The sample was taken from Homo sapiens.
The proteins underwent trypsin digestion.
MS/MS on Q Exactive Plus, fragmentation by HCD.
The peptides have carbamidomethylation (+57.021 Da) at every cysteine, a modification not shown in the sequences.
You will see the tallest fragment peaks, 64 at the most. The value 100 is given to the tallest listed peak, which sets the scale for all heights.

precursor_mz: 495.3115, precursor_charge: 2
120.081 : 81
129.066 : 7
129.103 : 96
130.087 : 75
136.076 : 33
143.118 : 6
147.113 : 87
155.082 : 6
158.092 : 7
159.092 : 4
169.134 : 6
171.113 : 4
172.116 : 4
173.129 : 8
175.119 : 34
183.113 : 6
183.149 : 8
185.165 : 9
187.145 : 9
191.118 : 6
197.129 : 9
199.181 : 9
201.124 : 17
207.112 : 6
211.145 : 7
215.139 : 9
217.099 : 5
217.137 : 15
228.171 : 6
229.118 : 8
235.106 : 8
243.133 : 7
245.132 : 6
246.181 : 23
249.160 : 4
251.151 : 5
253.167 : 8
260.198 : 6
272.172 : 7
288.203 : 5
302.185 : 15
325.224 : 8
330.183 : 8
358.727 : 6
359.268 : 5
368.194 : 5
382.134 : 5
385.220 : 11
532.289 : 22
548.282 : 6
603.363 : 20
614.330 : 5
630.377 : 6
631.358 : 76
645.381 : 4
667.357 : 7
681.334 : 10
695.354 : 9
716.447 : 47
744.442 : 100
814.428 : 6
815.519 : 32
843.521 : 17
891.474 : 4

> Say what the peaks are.
147.113	y1+
246.181	y2+
359.268	y3+
385.220	b3+
532.289	b4+
631.358	b5+
744.442	b6+
129.103	y1-H2O+
130.087	y1-NH3+
228.171	y2-H2O+
253.167	b2-NH3+
368.194	b3-NH3+
614.330	b5-NH3+
603.363	a5+
716.447	a6+
120.081	immonium F

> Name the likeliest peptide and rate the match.
LRDFVLVK
Conf.: confident, 99%

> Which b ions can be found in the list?
b3, b4, b5 and b6.

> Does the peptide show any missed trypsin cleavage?
1 altogether: after R2.

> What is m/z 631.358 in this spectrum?
m/z 631.358 is identified as b5+, representing the first 5 residues (LRDFV), charge 1+.

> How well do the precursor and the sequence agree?
The calculated m/z is 495.3108, so the error is +1.5 ppm.